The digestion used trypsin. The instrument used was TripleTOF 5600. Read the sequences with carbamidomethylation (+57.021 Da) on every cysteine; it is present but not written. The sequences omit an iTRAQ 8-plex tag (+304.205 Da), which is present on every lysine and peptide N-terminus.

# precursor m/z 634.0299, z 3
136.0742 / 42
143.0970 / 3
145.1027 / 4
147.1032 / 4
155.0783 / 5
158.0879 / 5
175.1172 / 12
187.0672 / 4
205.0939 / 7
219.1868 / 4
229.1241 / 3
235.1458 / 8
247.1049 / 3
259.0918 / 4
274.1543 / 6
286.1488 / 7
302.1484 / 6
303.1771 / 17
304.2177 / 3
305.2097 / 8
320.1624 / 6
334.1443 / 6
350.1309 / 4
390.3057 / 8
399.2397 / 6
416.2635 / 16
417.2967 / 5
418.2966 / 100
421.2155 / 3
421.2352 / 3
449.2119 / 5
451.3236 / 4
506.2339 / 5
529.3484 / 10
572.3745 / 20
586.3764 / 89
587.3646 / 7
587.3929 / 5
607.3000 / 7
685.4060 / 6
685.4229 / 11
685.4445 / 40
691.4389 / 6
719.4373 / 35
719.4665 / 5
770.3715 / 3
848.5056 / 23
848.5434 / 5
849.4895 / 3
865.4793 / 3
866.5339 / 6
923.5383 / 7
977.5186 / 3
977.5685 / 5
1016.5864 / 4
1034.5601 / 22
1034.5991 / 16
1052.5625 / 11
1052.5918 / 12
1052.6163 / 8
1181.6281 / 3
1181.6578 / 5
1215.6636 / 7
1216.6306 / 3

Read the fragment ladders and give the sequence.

From precursor m/z 634.0299 and charge 3+, the neutral mass comes to 1899.068 Da.

The y series goes from the C-terminus, and its starting value is water plus a proton (19.018):
y1 175.1172: +156.0994 = R
y? 303.1771: +128.0599 = a gap, perhaps Q, or A + G
y? 416.2635: +113.0864 = L/I
y? 529.3484: +113.0849 = L/I
y? 586.3764: +57.0280 = G
y? 685.4445: +99.0681 = V
y? 848.5056: +163.0611 = Y
y? 1034.5601: +186.0545 = a gap, perhaps A + D, or E + G
y? 1181.6281: +147.0680 = F
MH+ exceeds the last y ion by 718.45, corresponding to a stretch that the mass alone does not identify

b ions, from the N-terminus, starting at a proton (1.007):
b1 418.2966: +417.2893 = L/I with the terminal +304.21
b3 572.3745: +154.0779 = a gap, perhaps G + P
b4 719.4373: +147.0628 = F
b6 923.5383: +204.1010 = a gap, perhaps F + G
b7 1052.5625: +129.0242 = E

Joining the ladders at b 923.5383 and y 1034.5601: 57.02 = G

Reading, N- to C-terminus: L<154.0779>FFGEYVGLL<128.0599>R (unresolved stretches are given as masses). I and L are not distinguished.

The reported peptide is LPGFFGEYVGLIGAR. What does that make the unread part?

154.0779: PG, 154.074 by calculation
128.0599: GA, 128.059 by calculation
Calculated mass 1899.056 Da; observed 1899.068 Da.

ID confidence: 99%
Ions assigned:
| m/z | ion |
|---|---|
| 418.2966 | b1 |
| 586.3764 | y6 |
| 136.0742 | immonium Y |
| 685.4445 | y7 |
| 719.4373 | b4 |
| 848.5056 | y8 |
| 1034.5601 | y10 |
| 572.3745 | b3 |
| 303.1771 | y3 |
| 416.2635 | y4 |
| 175.1172 | y1 |
| 1052.5625 | b7 |
| 529.3484 | y5 |
| 390.3057 | a1 |
| 286.1488 | y3-NH3 |
| 923.5383 | b6 |
| 302.1484 | int PGF |
| 399.2397 | y4-NH3 |
| 320.1624 | int YVG |
| 1181.6281 | y11 |